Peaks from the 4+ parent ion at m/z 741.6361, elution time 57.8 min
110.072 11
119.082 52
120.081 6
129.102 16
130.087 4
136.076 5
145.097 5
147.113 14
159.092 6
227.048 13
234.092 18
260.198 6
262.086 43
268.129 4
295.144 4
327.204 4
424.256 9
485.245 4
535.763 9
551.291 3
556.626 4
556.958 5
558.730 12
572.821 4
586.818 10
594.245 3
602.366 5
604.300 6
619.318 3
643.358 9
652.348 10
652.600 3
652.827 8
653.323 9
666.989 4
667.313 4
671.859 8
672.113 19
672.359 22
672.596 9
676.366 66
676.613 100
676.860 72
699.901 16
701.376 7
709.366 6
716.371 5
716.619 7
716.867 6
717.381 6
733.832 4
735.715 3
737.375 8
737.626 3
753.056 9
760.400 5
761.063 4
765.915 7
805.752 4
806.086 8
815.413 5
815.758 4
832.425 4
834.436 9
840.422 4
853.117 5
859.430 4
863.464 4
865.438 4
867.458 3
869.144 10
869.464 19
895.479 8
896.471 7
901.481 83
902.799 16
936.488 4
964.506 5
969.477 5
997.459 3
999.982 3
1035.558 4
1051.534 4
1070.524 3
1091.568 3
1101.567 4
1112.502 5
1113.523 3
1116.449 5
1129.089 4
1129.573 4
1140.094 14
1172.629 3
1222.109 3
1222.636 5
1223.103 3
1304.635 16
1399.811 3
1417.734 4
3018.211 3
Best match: TC[+57.0215]PPTKPGMLNVHLLPHTHDDVGWLK (0.99)
PTMs: carbamidomethylation on C2; Elemental formula: C133H207N37O36S2; Error: +7.0 ppm; Bond coverage: 17 of 25; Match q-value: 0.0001; Species: Mus musculus
Annotated peaks:
110.072  immonium H
129.102  y1-H2O
130.087  y1-NH3
147.113  y1
159.092  immonium W
234.092  a2
260.198  y2
262.086  b2
327.204  internal-PTK
424.256  internal-PPTK
485.245  y8 2+
535.763  y9 2+
556.626  y14 3+
556.958  y14 3+ iso1
602.366  y5
604.300  y10 2+
652.827  y11 2+
653.323  y11 2+ iso1
667.313  b6-H2O
676.366  y24 4+
676.613  y24 4+ iso1
676.860  y24 4+ iso2
709.366  y12 2+
716.371  y25 4+
716.619  y25 4+ iso1
716.867  y25 4+ iso2
717.381  y6
737.375  parent-NH3 4+
737.626  parent-NH3 4+ iso1
760.400  y20 3+
765.915  y13 2+
832.425  y7
834.436  y14 2+
869.144  y23 3+
901.481  y24 3+
969.477  y8
1070.524  y9
1091.568  y19 2+
1140.094  y20 2+
1222.109  b22-H2O 2+
1304.635  y11
1417.734  y12

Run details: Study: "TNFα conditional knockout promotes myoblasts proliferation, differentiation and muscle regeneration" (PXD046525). Sample from Mus musculus. The study asks how loss of TNFα in muscle affects myoblast differentiation and which proteins in the TNFα pathway change. Primary myoblasts from floxed control and TNFα conditional knockout mice were differentiated for 2 days, and their nuclear and cytoplasmic proteins were profiled separately. The sample: material: primary myoblasts; genotype: floxed control (Tnf flox); time: 2 days differentiation; extract: cytoplasmic protein fraction. Enzyme: trypsin. Instrument: Orbitrap Exploris 480, HCD.